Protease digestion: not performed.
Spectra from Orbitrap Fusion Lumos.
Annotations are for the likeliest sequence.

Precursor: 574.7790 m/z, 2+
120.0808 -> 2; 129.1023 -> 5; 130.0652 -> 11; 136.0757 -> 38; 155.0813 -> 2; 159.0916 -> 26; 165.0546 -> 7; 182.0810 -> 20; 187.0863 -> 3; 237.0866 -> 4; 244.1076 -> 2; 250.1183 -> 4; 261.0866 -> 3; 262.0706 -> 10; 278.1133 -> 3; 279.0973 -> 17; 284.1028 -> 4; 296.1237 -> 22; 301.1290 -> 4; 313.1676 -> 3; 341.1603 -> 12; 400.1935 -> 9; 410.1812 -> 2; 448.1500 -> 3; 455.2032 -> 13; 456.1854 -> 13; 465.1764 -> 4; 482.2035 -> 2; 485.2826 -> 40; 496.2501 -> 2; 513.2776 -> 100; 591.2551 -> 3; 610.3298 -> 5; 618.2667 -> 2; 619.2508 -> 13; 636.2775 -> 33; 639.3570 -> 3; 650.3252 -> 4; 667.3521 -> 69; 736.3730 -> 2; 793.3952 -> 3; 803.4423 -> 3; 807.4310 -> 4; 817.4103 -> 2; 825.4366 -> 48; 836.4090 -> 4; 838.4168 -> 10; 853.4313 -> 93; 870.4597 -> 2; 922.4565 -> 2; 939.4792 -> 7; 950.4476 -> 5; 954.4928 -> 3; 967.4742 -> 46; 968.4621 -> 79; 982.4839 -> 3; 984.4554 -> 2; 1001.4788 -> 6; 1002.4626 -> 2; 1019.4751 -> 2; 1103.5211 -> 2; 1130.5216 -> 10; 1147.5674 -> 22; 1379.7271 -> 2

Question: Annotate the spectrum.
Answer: 182.08 is y1+ +Y, 296.12 is y2+ +N, 482.20 is y3+ +W, 636.28 is y5+ +PG, 400.19 is b3+ +REN, 513.28 is b4+ +L, 610.33 is b5+ +P, 667.35 is b6+ +G, 853.43 is b7+ +W, 967.47 is b8+ +N, 278.11 is y2-H2O+, 279.10 is y2-NH3+, 465.18 is y3-NH3+, 619.25 is y5-NH3+, 496.25 is b4-NH3+, 650.33 is b6-NH3+, 836.41 is b7-NH3+, 950.45 is b8-NH3+, 485.28 is a4+, 639.36 is a6+, 825.44 is a7+, 939.48 is a8+, 155.08 is internal-PG, 244.11 is internal-GW, 301.13 is internal-WN, 341.16 is internal-PGW, 455.20 is internal-PGWN, 136.08 is immonium Y, 159.09 is immonium W

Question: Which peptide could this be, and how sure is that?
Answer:
1. RENLPGWNY - secure, 99%

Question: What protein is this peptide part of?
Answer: Signal transducer and activator of transcription 5A (STAT5A, P42229), residues 560 to 568.

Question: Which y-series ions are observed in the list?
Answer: y1, y2, y3 and y5.

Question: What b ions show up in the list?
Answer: b3, b4, b5, b6, b7 and b8.

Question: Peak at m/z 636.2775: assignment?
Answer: What appears at m/z 636.2775 is y5+, namely the last 5 residues (PGWNY), charge 1+.